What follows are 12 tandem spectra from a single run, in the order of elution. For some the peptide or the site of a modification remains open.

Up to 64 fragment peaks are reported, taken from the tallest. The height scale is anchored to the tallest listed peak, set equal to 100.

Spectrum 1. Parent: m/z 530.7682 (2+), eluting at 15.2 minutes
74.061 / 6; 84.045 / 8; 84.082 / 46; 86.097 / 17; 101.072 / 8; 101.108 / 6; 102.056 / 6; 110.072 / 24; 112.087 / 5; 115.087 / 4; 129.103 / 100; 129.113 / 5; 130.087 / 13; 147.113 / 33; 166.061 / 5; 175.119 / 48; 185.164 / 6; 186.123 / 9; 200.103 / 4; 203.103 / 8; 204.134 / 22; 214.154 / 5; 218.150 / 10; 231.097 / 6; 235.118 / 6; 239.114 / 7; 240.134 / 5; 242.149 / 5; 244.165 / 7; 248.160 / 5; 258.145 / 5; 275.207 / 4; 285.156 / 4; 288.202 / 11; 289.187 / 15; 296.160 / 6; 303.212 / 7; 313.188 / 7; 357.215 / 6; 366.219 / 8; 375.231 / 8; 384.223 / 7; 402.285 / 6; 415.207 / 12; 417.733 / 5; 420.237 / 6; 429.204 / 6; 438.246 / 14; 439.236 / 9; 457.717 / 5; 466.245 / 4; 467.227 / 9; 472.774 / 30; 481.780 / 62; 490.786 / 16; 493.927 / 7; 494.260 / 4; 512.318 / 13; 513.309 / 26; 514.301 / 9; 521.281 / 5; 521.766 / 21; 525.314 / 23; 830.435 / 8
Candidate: LVRSS(ph)PHGK 0.50; LVRS(ph)SPHGK 0.10
Fragment assignments (best match): y1+ = 147.113, y2+ = 204.134, y4+ = 438.246, b7++ = 429.204, b8++ = 457.717, y1-H2O+ = 129.103, y1-NH3+ = 130.087, y2-H2O+ = 186.123, y4-H2O+ = 420.237, b5-H3PO4+ = 525.314, a2+ = 185.164, precursor-H3PO4++ = 481.780, precursor-H2O++ = 521.766, Imm-K-NH3 = 84.082, Imm-L/I = 86.097, Imm-K = 101.108, Imm-H = 110.072, Imm-R-NH3 = 112.087, Imm-R = 129.113

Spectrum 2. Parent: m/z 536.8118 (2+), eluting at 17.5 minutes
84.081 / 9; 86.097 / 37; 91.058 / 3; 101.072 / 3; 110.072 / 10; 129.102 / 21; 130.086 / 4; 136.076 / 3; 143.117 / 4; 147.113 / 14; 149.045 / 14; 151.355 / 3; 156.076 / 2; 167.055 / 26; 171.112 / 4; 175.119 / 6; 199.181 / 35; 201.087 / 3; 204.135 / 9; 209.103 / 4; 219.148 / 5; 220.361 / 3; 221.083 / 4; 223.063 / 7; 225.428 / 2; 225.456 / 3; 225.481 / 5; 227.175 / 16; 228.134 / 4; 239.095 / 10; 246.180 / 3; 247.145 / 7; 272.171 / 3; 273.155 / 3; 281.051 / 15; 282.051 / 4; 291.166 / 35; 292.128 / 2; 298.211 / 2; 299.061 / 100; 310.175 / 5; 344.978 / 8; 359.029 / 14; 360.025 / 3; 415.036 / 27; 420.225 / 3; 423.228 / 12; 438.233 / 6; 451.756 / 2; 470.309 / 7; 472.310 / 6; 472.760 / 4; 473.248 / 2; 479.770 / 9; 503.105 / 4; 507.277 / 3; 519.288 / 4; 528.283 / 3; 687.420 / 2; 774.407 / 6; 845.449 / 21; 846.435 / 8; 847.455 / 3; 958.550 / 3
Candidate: LLAEQQNKK selected as M+1 0.95
Fragment assignments: y1+ = 147.113, y6+ = 774.407, y7+ = 845.449, y7++ = 423.228, y8++ = 479.770, b2+ = 227.175, b3+ = 298.211, y1-H2O+ = 129.102, y1-NH3+ = 130.086, a2+ = 199.181, Imm-K-NH3 = 84.081, Imm-L/I = 86.097, Imm-Q = 101.072

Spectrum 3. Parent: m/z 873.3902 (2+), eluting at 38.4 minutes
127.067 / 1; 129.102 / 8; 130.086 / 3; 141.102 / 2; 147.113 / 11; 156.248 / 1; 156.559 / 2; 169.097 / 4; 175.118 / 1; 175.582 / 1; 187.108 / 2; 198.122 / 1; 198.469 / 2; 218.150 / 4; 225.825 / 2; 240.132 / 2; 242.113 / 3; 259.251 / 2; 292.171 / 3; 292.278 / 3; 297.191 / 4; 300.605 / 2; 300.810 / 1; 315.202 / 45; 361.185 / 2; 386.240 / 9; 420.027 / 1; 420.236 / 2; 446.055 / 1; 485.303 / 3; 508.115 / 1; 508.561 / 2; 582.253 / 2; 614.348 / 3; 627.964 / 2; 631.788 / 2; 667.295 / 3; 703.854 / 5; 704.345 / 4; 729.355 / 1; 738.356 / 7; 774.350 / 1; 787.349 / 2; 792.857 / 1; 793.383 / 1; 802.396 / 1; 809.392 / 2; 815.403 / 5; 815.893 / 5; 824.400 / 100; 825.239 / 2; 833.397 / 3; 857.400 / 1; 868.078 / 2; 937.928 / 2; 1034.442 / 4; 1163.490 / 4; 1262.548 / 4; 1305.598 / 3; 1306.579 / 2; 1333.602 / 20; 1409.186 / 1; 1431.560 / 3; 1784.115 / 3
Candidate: TAS(ph)FSESRADEVAPAK 0.85; TASFSES(ph)RADEVAPAK 0.10
Fragment assignments (best match): y1+ = 147.113, y2+ = 218.150, y3+ = 315.202, y4+ = 386.240, y5+ = 485.303, y6+ = 614.348, y13++ = 703.854, y14++ = 787.349, y1-H2O+ = 129.102, y1-NH3+ = 130.086, y3-H2O+ = 297.191, y14-H3PO4++ = 738.356, b3-H3PO4+ = 242.113, b10-H3PO4+ = 1034.442, b11-H3PO4+ = 1163.490, b11-H3PO4++ = 582.253, b12-H3PO4++ = 631.788, b13-H3PO4+ = 1333.602, precursor-H3PO4++ = 824.400, int AP-CO = 141.102, int AP = 169.097, int APA = 240.132

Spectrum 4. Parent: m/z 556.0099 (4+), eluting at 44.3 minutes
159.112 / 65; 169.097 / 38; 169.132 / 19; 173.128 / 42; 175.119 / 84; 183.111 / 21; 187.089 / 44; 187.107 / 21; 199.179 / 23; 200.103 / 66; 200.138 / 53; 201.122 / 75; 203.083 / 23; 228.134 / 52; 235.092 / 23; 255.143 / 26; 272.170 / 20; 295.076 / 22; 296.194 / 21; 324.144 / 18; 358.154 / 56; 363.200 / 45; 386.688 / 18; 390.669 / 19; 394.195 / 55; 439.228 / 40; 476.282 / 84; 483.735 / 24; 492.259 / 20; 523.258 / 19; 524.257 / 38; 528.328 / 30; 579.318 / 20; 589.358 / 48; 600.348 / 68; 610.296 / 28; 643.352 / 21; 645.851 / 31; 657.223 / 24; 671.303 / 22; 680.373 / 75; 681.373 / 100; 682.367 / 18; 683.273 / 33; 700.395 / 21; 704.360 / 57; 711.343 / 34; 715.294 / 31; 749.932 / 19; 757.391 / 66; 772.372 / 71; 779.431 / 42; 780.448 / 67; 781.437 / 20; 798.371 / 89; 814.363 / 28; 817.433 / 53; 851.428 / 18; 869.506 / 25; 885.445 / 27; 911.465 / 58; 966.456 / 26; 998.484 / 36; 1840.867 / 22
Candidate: IACHEEPVM(ox)DLDFDSQKAR selected as M+1 0.85
Fragment assignments: y1+ = 175.119, y6+ = 704.360, y7+ = 851.428, y8+ = 966.456, y8++ = 483.735, y11++ = 671.303, b6+ = 683.273, b7++ = 390.669

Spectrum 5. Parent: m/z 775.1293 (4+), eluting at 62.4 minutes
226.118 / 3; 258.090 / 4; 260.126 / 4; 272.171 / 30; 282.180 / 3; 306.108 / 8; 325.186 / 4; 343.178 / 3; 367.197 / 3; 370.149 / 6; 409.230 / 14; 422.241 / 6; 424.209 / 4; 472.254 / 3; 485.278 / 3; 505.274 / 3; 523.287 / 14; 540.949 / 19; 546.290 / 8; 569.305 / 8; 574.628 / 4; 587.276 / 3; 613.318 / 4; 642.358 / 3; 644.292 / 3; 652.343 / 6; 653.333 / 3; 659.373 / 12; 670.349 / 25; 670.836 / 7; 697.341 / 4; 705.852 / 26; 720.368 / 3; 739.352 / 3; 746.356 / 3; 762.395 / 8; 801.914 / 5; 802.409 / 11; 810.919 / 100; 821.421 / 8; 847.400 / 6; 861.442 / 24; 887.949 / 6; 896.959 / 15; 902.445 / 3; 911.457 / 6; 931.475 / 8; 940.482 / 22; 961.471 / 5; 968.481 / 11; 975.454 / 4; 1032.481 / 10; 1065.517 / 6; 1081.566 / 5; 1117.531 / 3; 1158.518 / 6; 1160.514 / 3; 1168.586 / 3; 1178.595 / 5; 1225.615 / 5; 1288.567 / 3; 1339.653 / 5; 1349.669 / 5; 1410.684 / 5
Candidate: ANENASFLQKSIEDMTVKAEQSQQEAAK selected as M+2 0.50
Fragment assignments: y5+ = 546.290, b8+ = 847.400, b9+ = 975.454, b12++ = 652.343, b24++ = 1339.653, b11-NH3++ = 587.276

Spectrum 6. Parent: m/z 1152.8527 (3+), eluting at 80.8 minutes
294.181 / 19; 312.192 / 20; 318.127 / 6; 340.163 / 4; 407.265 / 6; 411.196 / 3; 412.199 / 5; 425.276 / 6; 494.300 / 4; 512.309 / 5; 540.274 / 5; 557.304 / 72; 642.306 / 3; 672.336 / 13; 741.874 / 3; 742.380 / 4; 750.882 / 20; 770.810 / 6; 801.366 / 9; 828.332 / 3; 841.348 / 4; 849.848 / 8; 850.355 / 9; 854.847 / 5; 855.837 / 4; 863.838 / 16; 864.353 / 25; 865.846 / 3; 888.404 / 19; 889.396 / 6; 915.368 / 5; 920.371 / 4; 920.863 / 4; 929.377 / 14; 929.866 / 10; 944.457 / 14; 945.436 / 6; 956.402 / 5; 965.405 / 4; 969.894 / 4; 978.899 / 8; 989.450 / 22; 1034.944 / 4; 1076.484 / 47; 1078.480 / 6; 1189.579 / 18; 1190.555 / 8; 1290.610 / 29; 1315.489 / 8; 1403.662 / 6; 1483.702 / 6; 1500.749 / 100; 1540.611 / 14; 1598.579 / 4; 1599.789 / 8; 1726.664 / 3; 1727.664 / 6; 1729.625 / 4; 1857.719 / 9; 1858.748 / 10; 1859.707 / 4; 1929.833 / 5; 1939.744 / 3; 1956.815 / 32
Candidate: KFCAGGSYVGE(-h2o)DCPQWM(ox)VPITISTSEDPNQAK 0.10; KFCAGGSYVGED(-h2o)CPQWM(ox)VPITISTSEDPNQAK 0.10; KFCAGGS(-h2o)YVGEDCPQWM(ox)VPITISTSEDPNQAK 0.10; KFCAGGSYVGE(-h2o)DCP(ox)QWMVPITISTSEDPNQAK 0.05
Fragment assignments (best match): y5+ = 557.304, y6+ = 672.336, y7+ = 801.366, y8+ = 888.404, y9+ = 989.450, y10+ = 1076.484, y11+ = 1189.579, y12+ = 1290.610, y14+ = 1500.749, y14++ = 750.882, y25++ = 1403.662, b17+ = 1857.719, b17++ = 929.377, b18+ = 1956.815, b18++ = 978.899, y5-NH3+ = 540.274, y14-NH3+ = 1483.702, y14-H2O++ = 741.874, y14-NH3++ = 742.380, b17-H2O++ = 920.371, b17-NH3++ = 920.863, b18-NH3+ = 1939.744, b18-H2O++ = 969.894, int PIT-H2O = 294.181, int PIT = 312.192, int TSE = 318.127, int PNQ = 340.163, int PNQA = 411.196, int PQW = 412.199, int PITI = 425.276, int PITIS = 512.309

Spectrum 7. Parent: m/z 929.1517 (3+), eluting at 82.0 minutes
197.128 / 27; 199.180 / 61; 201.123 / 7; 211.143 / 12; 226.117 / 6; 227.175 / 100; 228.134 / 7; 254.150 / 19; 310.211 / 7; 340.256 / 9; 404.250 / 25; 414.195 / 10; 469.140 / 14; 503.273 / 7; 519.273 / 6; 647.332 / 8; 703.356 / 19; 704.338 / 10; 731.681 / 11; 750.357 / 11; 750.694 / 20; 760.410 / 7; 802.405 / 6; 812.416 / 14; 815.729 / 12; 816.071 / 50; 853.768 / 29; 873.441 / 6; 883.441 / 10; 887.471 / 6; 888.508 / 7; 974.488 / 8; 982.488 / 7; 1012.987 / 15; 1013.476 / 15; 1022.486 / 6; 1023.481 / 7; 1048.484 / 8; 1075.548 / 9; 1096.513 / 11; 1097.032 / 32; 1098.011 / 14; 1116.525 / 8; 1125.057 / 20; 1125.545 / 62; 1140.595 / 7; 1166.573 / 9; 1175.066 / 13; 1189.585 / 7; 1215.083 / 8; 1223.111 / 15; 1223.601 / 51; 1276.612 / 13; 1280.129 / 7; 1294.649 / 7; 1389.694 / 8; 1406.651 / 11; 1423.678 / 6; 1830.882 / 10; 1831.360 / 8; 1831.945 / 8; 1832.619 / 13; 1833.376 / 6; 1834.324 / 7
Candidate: LILPVGPAGGN(deam)QMLEQYDKLQDGSIK 0.45; LILPVGPAGGNQ(deam)MLEQYDKLQDGSIK 0.45
Fragment assignments (best match): y4+ = 404.250, y5+ = 519.273, y6+ = 647.332, y7+ = 760.410, y8+ = 888.508, y11+ = 1294.649, y12+ = 1423.678, y18++ = 1012.987, y19++ = 1048.484, y20++ = 1097.032, y21++ = 1125.545, y22++ = 1175.066, y23++ = 1223.601, y24++ = 1280.129, b2+ = 227.175, b3+ = 340.256, y12-NH3+ = 1406.651, y12-H2O++ = 703.356, y21-H2O++ = 1116.525, y22-NH3++ = 1166.573, y23-NH3++ = 1215.083, b21-H2O++ = 1125.057, a2+ = 199.180, int PV = 197.128, int SI = 201.123, int LP = 211.143, int GPA = 226.117, int PVG = 254.150, int LPV = 310.211, int LQDG = 414.195

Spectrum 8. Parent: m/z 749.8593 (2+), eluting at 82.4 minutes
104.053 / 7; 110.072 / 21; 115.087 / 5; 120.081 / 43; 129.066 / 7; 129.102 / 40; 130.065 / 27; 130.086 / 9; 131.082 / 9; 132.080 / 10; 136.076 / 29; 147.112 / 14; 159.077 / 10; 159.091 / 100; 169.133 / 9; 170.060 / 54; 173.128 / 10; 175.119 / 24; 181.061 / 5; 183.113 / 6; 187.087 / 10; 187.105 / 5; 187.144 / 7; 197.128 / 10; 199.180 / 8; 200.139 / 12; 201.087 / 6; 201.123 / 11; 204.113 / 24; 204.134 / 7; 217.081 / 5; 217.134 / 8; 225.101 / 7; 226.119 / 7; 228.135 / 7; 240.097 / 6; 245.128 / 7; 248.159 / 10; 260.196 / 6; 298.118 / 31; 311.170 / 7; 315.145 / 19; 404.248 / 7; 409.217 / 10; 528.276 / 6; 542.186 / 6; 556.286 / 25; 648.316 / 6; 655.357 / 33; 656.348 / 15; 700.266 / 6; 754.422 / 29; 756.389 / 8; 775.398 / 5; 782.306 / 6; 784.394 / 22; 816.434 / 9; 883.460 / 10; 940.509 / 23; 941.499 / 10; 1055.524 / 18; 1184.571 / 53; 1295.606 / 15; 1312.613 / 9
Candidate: WQEDWVVFYAR 0.99
Fragment assignments: y1+ = 175.119, y3+ = 409.217, y4+ = 556.286, y5+ = 655.357, y6+ = 754.422, y7+ = 940.509, y8+ = 1055.524, y8++ = 528.276, y9+ = 1184.571, y10+ = 1312.613, b2+ = 315.145, y10-NH3+ = 1295.606, y10-NH3++ = 648.316, b2-NH3+ = 298.118, b4-NH3+ = 542.186, Imm-F = 120.081, Imm-Y = 136.076, Imm-W = 159.091

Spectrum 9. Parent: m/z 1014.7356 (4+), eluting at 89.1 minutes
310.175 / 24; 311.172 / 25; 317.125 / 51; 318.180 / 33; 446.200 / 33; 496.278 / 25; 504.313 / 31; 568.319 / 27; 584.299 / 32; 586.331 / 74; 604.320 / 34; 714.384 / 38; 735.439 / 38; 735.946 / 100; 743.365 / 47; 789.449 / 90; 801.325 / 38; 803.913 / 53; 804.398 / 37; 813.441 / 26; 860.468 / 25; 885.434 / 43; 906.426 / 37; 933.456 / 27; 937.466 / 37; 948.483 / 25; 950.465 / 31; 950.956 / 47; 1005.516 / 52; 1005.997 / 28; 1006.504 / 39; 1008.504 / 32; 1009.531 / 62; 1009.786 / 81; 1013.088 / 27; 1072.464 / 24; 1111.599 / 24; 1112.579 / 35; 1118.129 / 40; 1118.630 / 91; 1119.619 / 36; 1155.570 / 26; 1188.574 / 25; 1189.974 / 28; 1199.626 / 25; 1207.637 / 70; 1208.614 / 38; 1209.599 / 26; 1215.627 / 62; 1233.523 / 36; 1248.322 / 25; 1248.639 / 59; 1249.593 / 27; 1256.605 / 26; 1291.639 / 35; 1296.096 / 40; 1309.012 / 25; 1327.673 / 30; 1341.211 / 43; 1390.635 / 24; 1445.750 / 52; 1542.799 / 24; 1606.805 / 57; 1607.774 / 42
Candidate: NMAYTGYPTAYPAAAPAYNPSLYPTNSPSYAPATLLM(ox)K selected as M+1 0.55
Fragment assignments: y7+ = 789.449, y11+ = 1207.637, y11++ = 604.320, y15+ = 1606.805, y15++ = 803.913, y16++ = 885.434, y23++ = 1256.605, y25++ = 1327.673, b3+ = 317.125, b7+ = 801.325, b11+ = 1233.523, y9-NH3+ = 1006.504, y14-CH4SO+ = 1445.750, y15-CH4SO+ = 1542.799, y17-NH3++ = 933.456, int PAAA = 311.172, int PAYN = 446.200

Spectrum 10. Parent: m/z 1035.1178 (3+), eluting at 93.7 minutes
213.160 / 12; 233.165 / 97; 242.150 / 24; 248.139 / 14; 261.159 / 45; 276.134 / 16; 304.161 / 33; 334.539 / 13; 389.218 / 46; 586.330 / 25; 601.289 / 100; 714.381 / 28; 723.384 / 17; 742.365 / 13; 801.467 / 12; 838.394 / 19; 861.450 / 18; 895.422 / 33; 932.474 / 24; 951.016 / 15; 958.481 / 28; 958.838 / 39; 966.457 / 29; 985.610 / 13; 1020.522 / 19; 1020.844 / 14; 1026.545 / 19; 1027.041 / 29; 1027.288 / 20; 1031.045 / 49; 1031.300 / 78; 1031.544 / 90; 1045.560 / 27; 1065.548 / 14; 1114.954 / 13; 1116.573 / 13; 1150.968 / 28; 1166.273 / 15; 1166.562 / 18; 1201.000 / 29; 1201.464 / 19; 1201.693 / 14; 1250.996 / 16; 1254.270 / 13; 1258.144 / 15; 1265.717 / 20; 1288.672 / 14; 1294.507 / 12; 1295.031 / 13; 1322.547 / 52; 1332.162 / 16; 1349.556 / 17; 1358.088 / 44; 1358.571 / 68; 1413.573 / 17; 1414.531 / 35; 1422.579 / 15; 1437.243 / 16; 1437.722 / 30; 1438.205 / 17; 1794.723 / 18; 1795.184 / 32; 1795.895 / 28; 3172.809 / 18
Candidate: FLQAGWTACGAVDM(ox)NE(-h2o)FYHCFLPAEER 0.15; FLQAGWTACGAVD(-h2o)M(ox)NEFYHCFLPAEER 0.15
Fragment assignments (best match): y2+ = 304.161, y5+ = 601.289, y6+ = 714.381, y7+ = 861.450, y19++ = 1114.954, y21++ = 1201.000, y23++ = 1322.547, y24++ = 1358.088, b2+ = 261.159, b3+ = 389.218, y24-NH3++ = 1349.556, y25-NH3++ = 1413.573, a2+ = 233.165

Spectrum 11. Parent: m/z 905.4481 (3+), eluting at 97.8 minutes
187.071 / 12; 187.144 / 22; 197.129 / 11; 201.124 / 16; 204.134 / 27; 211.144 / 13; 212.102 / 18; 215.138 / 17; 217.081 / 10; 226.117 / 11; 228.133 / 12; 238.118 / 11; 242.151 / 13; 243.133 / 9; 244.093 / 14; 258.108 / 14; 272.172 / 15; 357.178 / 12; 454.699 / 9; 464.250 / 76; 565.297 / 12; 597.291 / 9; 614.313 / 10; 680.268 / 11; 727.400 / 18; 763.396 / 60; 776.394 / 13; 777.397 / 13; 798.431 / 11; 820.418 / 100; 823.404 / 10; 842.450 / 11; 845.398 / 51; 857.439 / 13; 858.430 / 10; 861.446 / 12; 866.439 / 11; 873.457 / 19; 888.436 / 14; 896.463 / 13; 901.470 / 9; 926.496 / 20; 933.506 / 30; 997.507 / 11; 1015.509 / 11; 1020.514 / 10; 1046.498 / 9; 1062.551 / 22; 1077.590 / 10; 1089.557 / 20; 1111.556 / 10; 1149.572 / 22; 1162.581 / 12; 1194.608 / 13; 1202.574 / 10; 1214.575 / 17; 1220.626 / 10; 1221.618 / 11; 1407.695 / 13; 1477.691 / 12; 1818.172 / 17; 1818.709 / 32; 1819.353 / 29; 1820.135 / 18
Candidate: VTNGELLAQYM(ox)ADAASELGPTTPYGK selected as M+1 0.90
Fragment assignments: y2+ = 204.134, y4+ = 464.250, y5+ = 565.297, y7+ = 763.396, y8+ = 820.418, y9+ = 933.506, y10+ = 1062.551, y11+ = 1149.572, y12+ = 1220.626, b2+ = 201.124, b6+ = 614.313, b7+ = 727.400, b8+ = 798.431, b9+ = 926.496, b10+ = 1089.557, b6-NH3+ = 597.291, int GE = 187.071, int EL-CO = 215.138, int SE = 217.081, int EL = 243.133, int ADA = 258.108, int GPTT = 357.178

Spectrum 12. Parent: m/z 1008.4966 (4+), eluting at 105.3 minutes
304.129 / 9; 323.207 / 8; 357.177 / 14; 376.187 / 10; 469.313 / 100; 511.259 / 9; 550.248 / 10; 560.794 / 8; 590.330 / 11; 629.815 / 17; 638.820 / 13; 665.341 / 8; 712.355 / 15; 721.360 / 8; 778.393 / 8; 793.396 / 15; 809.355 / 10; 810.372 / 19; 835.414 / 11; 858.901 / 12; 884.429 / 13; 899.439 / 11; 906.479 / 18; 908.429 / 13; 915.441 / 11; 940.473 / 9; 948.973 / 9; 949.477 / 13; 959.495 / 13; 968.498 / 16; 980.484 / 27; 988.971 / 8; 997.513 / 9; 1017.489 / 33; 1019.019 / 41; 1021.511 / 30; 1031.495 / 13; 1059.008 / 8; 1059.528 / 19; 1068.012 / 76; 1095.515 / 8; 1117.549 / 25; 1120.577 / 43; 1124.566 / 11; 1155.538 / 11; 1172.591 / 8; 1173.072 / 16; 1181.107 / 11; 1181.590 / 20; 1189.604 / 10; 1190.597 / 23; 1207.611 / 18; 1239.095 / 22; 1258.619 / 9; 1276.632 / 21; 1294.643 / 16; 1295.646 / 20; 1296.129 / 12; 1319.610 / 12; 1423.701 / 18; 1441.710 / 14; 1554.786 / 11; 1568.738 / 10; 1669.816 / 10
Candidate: LVEWHQLDVSSFLDQVTGFLGEHGQLDGLSSS(ph)PPKK 0.75; LVEWHQLDVSSFLDQVTGFLGEHGQLDGLSS(ph)SPPKK 0.10; LVEWHQLDVSSFLDQVTGFLGEHGQLDGLS(ph)SSPPKK 0.10
Fragment assignments (best match): y4+ = 469.313, y7+ = 810.372, y9+ = 980.484, y10+ = 1095.515, y16++ = 858.901, y17++ = 915.441, y18++ = 988.971, y19++ = 1017.489, y20++ = 1068.012, y21++ = 1117.549, y22++ = 1181.590, y23++ = 1239.095, y24++ = 1295.646, b5+ = 665.341, b6+ = 793.396, b7+ = 906.479, b8+ = 1021.511, b8++ = 511.259, b9+ = 1120.577, b9++ = 560.794, b10+ = 1207.611, b11+ = 1294.643, b12+ = 1441.710, b12++ = 721.360, b13+ = 1554.786, b14+ = 1669.816, b14++ = 835.414, b15++ = 899.439, b16++ = 948.973, y12-NH3+ = 1319.610, y19-H3PO4++ = 968.498, y20-H2O++ = 1059.008, y22-NH3++ = 1173.072, b10-H2O+ = 1189.604, b10-NH3+ = 1190.597, b11-H2O+ = 1276.632, b11-H2O++ = 638.820, b12-H2O+ = 1423.701, b16-NH3++ = 940.473, b18-H2O++ = 1019.019, int PPK = 323.207, int QLD = 357.177, int FLD = 376.187, b16++ 13C = 949.477

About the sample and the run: Organism(s): Homo sapiens. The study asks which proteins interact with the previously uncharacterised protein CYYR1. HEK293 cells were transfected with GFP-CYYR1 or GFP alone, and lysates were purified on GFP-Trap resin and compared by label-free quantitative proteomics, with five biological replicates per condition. Recorded for this sample: strain: HEK293; material: cell lysate; extract: GFP-Trap affinity pull-down. The digesting enzyme was trypsin. MS instrument: Q Exactive HF-X | fragmentation: HCD.